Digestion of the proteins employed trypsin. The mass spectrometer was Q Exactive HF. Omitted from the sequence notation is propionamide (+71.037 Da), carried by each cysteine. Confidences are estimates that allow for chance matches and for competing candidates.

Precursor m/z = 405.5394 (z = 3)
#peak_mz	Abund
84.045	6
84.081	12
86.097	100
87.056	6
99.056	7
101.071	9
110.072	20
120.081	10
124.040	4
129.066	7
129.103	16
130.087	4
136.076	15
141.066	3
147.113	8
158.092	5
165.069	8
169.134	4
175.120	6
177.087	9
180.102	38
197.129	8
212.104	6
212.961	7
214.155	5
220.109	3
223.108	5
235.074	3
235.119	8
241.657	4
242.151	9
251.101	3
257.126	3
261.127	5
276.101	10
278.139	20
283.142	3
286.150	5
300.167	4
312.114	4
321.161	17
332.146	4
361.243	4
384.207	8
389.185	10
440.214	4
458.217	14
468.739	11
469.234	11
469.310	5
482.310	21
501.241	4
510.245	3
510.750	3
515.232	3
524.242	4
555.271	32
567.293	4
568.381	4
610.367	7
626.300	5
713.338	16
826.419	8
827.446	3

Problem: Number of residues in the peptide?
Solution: Length: 10 residues.

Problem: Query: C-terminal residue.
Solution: Lysine, K.

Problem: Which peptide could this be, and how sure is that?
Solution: IM(ox)QLSAPHCK
Match confidence: 99%
Not ruled out: none

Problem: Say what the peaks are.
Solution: 147.113 (y1), 321.161 (y2), 458.217 (y3), 555.271 (y4), 278.139 (y4++), 713.338 (y6), 826.419 (y7), 261.127 (b2), 389.185 (b3), 129.103 (y1-H2O), 130.087 (y1-NH3), 468.739 (y8-H2O++), 469.234 (y8-NH3++), 197.129 (b2-CH4SO), 384.207 (precursor-CH4SO+++), 214.155 (int(QL-CO)), 235.119 (int(PH)), 242.151 (int(QL)), 276.101 (int(M(ox)Q)), 312.114 (int(HC)), 84.045 (imm Q-NH3), 84.081 (imm K-NH3), 86.097 (imm L/I), 101.071 (imm Q), 110.072 (imm H)